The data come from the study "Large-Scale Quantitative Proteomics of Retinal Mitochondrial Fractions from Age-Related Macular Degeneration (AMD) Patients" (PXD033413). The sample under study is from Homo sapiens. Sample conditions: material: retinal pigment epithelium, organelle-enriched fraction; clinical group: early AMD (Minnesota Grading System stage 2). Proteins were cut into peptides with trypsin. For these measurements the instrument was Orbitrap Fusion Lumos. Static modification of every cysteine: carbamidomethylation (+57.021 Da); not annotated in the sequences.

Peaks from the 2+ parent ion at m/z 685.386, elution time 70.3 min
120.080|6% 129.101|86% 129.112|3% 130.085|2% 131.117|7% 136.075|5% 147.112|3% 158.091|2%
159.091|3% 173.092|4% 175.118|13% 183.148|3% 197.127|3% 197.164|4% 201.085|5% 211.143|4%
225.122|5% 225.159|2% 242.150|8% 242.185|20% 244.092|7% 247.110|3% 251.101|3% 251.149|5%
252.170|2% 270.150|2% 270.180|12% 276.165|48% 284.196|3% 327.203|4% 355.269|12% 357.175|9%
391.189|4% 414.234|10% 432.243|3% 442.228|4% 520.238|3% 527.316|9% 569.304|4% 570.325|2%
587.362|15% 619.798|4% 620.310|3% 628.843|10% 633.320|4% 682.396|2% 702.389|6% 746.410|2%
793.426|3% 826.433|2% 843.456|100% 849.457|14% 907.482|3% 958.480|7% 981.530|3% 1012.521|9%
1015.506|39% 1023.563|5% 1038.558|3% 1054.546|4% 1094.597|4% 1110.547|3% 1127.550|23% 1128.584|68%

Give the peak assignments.
175.118 y1 | 276.165 y2 | 391.189 y3 | 520.238 y4 | 633.320 y5 | 746.410 y6 | 843.456 y7 | 958.480 y8 | 1015.506 y9 | 1128.584 y10 | 628.843 y11++ | 242.185 b2 | 355.269 b3 | 527.316 b5 | 1094.597 b10 | 158.091 y1-NH3 | 826.433 y7-NH3 | 225.159 b2-NH3 | 183.148 internal-PL-CO | 211.143 internal-PL | 414.234 internal-KIGD | 129.112 Imm-R

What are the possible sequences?
IKIGDPLLEDTR
ID confidence: 0.99